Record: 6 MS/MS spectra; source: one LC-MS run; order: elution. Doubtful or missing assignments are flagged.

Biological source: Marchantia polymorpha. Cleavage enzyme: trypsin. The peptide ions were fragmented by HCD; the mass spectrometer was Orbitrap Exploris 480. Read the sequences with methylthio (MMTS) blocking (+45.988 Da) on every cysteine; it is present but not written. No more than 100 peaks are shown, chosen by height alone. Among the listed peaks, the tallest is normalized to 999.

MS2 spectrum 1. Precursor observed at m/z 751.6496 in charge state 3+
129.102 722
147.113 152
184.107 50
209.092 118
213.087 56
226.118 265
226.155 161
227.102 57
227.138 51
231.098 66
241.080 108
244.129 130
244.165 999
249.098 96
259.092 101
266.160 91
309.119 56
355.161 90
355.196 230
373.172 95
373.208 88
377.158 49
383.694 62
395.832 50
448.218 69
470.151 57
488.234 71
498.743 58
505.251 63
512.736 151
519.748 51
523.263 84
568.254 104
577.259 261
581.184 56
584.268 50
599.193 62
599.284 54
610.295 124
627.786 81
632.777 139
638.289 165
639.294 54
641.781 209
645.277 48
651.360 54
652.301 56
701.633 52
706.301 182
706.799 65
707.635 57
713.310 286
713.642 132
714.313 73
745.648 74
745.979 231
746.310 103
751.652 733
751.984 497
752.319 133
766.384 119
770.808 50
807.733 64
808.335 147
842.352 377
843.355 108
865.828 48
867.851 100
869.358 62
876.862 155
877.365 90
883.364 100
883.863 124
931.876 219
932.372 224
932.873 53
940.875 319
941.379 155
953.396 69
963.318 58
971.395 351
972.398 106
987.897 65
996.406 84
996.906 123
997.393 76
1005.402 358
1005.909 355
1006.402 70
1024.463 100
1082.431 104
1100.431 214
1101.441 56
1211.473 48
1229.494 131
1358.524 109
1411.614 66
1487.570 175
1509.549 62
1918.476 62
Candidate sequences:
1) DKEQHKEEEEEEN(-17.03)GADEPK - 0.70
Precursor neutral mass: 2251.927 Da
Peak identities:
- 129.102: y1-H2O
- 147.113: y1
- 226.118: b2-H2O
- 226.155: y2-H2O
- 227.102: b2-NH3
- 227.138: y2-NH3
- 231.098: int EE-CO
- 241.080: int EE-H2O
- 244.129: b2
- 244.165: y2
- 259.092: int EE
- 266.160: int HK
- 355.161: b3-H2O
- 355.196: y3-H2O
- 373.172: b3
- 373.208: y3
- 383.694: b6++
- 448.218: b7++
- 488.234: y4
- 512.736: b8++
- 523.263: int KEQH
- 568.254: b9-H2O++
- 577.259: b9++
- 610.295: a5
- 632.777: b10-H2O++
- 638.289: b5
- 639.294: b5 M+1
- 641.781: b10++
- 706.301: b11++
- 706.799: b11++ M+1
- 713.310: y7
- 714.313: y7 M+1
- 745.648: parent-H2O+++
- 745.979: parent-NH3+++
- 746.310: parent-NH3+++ M+1
- 751.652: parent+++
- 751.984: parent+++ M+1
- 752.319: parent+++ M+2
- 766.384: b6
- 808.335: y14++
- 842.352: y8
- 843.355: y8 M+1
- 867.851: y15-H2O++
- 876.862: y15++
- 877.365: y15++ M+1
- 883.364: b15++
- 883.863: b15++ M+1
- 931.876: b16-H2O++
- 932.372: b16-H2O++ M+1
- 932.873: b16-H2O++ M+2
- 940.875: b16++
- 941.379: b16++ M+1
- 971.395: y9
- 972.398: y9 M+1
- 996.906: y17-NH3++
- 1005.402: b17++
- 1005.909: b17++ M+1
- 1006.402: b17++ M+2
- 1024.463: b8
- 1082.431: y10-H2O
- 1100.431: y10
- 1101.441: y10 M+1
- 1211.473: y11-H2O
- 1358.524: y12
- 1487.570: y13

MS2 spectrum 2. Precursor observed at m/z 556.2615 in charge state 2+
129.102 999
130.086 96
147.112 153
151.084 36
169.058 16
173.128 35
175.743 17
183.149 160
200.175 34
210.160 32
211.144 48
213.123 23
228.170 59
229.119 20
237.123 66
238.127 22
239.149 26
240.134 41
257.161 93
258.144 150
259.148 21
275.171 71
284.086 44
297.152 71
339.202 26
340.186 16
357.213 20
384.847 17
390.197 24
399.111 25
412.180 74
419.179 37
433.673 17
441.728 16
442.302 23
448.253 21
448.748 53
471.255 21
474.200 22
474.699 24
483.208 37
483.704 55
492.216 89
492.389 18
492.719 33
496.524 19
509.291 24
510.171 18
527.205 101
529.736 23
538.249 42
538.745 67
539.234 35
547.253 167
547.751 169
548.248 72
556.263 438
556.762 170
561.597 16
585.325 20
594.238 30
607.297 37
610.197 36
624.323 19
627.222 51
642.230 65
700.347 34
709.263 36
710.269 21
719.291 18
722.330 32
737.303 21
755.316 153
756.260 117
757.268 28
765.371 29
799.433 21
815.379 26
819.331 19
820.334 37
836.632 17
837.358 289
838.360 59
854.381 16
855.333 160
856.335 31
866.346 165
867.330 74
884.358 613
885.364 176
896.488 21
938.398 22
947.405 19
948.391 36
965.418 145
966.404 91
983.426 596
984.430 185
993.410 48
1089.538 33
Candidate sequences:
1) KVEIDDDQK with a sodium ion in place of a proton (+21.982 Da) (unlocalised) - 0.90
Precursor neutral mass: 1110.508 Da
Peak identities:
- 129.102: y1-H2O
- 130.086: y1-NH3
- 147.112: y1
- 200.175: a2
- 210.160: b2-H2O
- 211.144: b2-NH3
- 228.170: b2
- 229.119: int VE
- 257.161: y2-H2O
- 258.144: y2-NH3
- 259.148: y2-NH3 M+1
- 275.171: y2
- 339.202: b3-H2O
- 340.186: b3-NH3
- 357.213: b3
- 412.180: y3
- 419.179: b7++
- 433.673: y7-H2O++
- 474.200: b8-H2O++
- 474.699: b8-NH3++
- 483.208: b8++
- 483.704: y8-NH3++
- 492.216: y8++
- 492.719: y8++ M+1
- 527.205: y4
- 547.253: parent-H2O++
- 547.751: parent-NH3++
- 548.248: parent-NH3++ M+1
- 556.263: parent++
- 556.762: parent++ M+1
- 585.325: b5
- 642.230: y5
- 700.347: b6
- 737.303: y6-H2O
- 755.316: y6
- 820.334: b7-NH3
- 837.358: b7
- 838.360: b7 M+1
- 866.346: y7-H2O
- 867.330: y7-NH3
- 884.358: y7
- 885.364: y7 M+1
- 947.405: b8-H2O
- 948.391: b8-NH3
- 965.418: b8
- 966.404: y8-NH3
- 983.426: y8
- 984.430: y8 M+1

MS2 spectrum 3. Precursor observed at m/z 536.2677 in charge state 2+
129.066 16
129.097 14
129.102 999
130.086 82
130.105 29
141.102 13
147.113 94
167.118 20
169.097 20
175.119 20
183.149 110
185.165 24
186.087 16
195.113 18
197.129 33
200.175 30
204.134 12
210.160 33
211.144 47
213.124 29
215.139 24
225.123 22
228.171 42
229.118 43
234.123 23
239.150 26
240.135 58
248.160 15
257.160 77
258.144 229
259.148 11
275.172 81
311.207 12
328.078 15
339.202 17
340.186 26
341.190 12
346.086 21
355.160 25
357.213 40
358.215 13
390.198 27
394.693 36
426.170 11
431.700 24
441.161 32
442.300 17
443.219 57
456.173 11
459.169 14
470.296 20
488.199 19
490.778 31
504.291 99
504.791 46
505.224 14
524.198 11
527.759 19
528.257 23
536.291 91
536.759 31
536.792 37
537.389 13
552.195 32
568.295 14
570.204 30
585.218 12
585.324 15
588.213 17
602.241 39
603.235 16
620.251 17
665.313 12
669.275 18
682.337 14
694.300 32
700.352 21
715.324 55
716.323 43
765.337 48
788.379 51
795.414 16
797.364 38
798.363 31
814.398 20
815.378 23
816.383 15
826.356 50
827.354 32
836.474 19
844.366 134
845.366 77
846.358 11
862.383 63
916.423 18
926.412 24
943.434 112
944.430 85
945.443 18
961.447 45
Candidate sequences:
1) KVEIDD(-18.01)DQK - 0.45
2) KVEID(-18.01)DDQK - 0.35
3) KVEIDDD(-18.01)QK - 0.10
Precursor neutral mass: 1070.521 Da
Peak identities for the first candidate:
- 129.102: y1-H2O
- 130.086: y1-NH3
- 130.105: y1-H2O M+1
- 147.113: y1
- 200.175: a2
- 210.160: b2-H2O
- 211.144: b2-NH3
- 228.171: b2
- 257.160: y2-H2O
- 258.144: y2-NH3
- 259.148: y2-NH3 M+1
- 275.172: y2
- 328.078: int DD(-18.01)D
- 339.202: b3-H2O
- 340.186: b3-NH3
- 341.190: b3-NH3 M+1
- 357.213: b3
- 358.215: b3 M+1
- 390.198: y3
- 441.161: int IDD(-18.01)D
- 442.300: a4
- 470.296: b4
- 527.759: parent-NH3++
- 528.257: parent-NH3++ M+1
- 568.295: b5-NH3
- 585.218: y5-NH3
- 585.324: b5
- 602.241: y5
- 665.313: b6-NH3
- 682.337: b6
- 715.324: y6
- 716.323: y6 M+1
- 797.364: b7
- 798.363: b7 M+1
- 826.356: y7-H2O
- 827.354: y7-H2O M+1
- 844.366: y7
- 845.366: y7 M+1
- 926.412: y8-NH3
- 943.434: y8
- 944.430: y8 M+1

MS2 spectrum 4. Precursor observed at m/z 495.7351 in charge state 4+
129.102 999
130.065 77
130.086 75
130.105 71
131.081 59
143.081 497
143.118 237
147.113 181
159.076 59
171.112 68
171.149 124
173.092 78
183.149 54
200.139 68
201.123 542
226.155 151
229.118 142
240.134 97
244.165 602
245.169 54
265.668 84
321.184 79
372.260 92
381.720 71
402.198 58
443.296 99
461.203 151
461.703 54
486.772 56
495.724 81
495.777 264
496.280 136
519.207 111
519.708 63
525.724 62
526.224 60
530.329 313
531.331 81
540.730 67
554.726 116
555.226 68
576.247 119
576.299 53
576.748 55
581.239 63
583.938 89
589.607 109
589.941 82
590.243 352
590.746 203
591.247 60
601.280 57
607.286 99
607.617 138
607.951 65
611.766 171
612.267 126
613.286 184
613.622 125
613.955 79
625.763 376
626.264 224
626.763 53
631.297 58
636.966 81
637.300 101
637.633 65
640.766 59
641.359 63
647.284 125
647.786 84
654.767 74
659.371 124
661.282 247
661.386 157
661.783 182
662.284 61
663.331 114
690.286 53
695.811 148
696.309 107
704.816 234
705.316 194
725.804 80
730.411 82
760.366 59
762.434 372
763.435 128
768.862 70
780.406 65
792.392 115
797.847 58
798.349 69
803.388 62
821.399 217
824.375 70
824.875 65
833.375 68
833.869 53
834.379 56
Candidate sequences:
1) AAATEKPVDEEAAESAKPK plus a calcium ion in place of two protons (+37.947 Da), site not determined - 0.90
Precursor neutral mass: 1978.911 Da
Peak identities:
- 129.102: y1-H2O
- 130.086: y1-NH3
- 130.105: y1-H2O M+1
- 131.081: int SA-CO
- 143.081: b2
- 147.113: y1
- 159.076: int SA
- 173.092: int AT
- 200.139: int AK
- 226.155: y2-H2O
- 244.165: y2
- 245.169: y2 M+1
- 265.668: y5++
- 321.184: y6-H2O++
- 372.260: y3
- 443.296: y4
- 525.724: b10++
- 526.224: b10++ M+1
- 530.329: y5
- 531.331: y5 M+1
- 540.730: y10-NH3++
- 581.239: b11-H2O++
- 589.607: y16+++
- 589.941: y16+++ M+1
- 590.243: b11++
- 590.746: b11++ M+1
- 591.247: b11++ M+2
- 613.286: y17+++
- 613.622: y17+++ M+1
- 613.955: y17+++ M+2
- 625.763: b12++
- 626.264: b12++ M+1
- 626.763: b12++ M+2
- 636.966: y18+++
- 637.300: y18+++ M+1
- 637.633: y18+++ M+2
- 641.359: y6-H2O
- 647.284: y12-H2O++
- 647.786: y12-H2O++ M+1
- 659.371: y6
- 661.282: b13++
- 661.783: b13++ M+1
- 662.284: b13++ M+2
- 695.811: y13-H2O++
- 696.309: y13-H2O++ M+1
- 704.816: y13++
- 705.316: y13++ M+1
- 725.804: b14++
- 730.411: y7
- 768.862: y14++
- 824.375: y15-H2O++
- 824.875: y15-H2O++ M+1

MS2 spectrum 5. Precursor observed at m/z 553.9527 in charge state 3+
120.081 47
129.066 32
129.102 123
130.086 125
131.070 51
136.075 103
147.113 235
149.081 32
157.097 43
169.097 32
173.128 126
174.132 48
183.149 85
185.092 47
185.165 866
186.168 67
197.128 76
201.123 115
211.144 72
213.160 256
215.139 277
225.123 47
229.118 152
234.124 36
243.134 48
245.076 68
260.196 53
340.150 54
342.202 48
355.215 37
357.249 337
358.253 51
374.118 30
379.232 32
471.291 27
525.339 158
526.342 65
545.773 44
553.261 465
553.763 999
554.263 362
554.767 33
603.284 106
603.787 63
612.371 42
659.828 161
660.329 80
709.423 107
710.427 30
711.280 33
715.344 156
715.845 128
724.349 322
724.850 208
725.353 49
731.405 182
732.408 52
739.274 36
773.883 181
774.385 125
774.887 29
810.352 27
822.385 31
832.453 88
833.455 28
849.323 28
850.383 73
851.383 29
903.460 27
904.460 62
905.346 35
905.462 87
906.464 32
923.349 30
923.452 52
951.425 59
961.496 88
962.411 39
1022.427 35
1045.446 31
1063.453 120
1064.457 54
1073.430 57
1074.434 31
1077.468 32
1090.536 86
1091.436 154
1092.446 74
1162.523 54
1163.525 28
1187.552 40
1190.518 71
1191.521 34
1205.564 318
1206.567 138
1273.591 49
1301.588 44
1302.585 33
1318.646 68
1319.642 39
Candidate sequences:
1) IVEIDEETPSPAPLK, carrying a sodium ion in place of a proton (+21.982 Da) at an undetermined site - 0.90
Precursor neutral mass: 1658.836 Da
Peak identities:
- 129.102: y1-H2O
- 130.086: y1-NH3
- 147.113: y1
- 157.097: int PS-CO
- 169.097: int PA
- 183.149: int PL-CO
- 185.092: int PS
- 185.165: a2
- 186.168: a2 M+1
- 201.123: int VE-CO
- 211.144: int PL
- 213.160: b2
- 215.139: int EI-CO
- 225.123: int EI-H2O
- 229.118: int VE
- 243.134: int EI
- 260.196: y2
- 342.202: b3
- 355.215: y7++
- 357.249: y3
- 358.253: y3 M+1
- 379.232: int PAPL
- 525.339: y5
- 526.342: y5 M+1
- 545.773: y10++
- 603.284: y11++
- 603.787: y11++ M+1
- 612.371: y6
- 659.828: y12++
- 660.329: y12++ M+1
- 709.423: y7
- 710.427: y7 M+1
- 715.344: y13-H2O++
- 715.845: y13-H2O++ M+1
- 724.349: y13++
- 724.850: y13++ M+1
- 725.353: y13++ M+2
- 773.883: y14++
- 774.385: y14++ M+1
- 774.887: y14++ M+2
- 822.385: a7
- 850.383: b7
- 851.383: b7 M+1
- 951.425: b8
- 1090.536: y10
- 1187.552: y11-H2O
- 1205.564: y11
- 1206.567: y11 M+1
- 1318.646: y12
- 1319.642: y12 M+1

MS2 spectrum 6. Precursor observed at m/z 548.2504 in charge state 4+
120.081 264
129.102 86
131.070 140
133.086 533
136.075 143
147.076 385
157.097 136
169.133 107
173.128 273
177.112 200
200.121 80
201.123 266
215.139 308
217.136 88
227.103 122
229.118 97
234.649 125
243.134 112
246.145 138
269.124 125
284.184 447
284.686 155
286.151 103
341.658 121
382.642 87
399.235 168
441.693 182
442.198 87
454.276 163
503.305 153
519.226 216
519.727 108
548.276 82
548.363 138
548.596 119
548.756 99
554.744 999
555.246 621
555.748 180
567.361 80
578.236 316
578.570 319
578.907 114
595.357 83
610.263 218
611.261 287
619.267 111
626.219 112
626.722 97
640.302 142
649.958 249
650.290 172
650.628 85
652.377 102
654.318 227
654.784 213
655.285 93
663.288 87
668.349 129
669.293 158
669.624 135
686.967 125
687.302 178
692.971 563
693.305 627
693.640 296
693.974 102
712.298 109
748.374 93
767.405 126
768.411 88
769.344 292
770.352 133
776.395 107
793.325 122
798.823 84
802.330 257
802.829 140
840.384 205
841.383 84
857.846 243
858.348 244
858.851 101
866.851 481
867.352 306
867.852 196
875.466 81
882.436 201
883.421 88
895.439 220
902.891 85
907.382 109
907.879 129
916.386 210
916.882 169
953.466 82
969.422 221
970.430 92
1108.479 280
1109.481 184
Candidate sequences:
1) IERPVGDDAEPEAEAVEVVGA with a calcium ion in place of two protons (+37.947 Da); the site is not settled - 0.90
Precursor neutral mass: 2188.972 Da
Peak identities:
- 147.076: y2
- 200.121: b3++
- 215.139: a2
- 243.134: b2
- 246.145: y3
- 399.235: b3
- 567.361: a5
- 595.357: b5
- 652.377: b6
- 767.405: b7
- 768.411: b7 M+1
- 882.436: b8
- 953.466: b9
- 1108.479: y11
- 1109.481: y11 M+1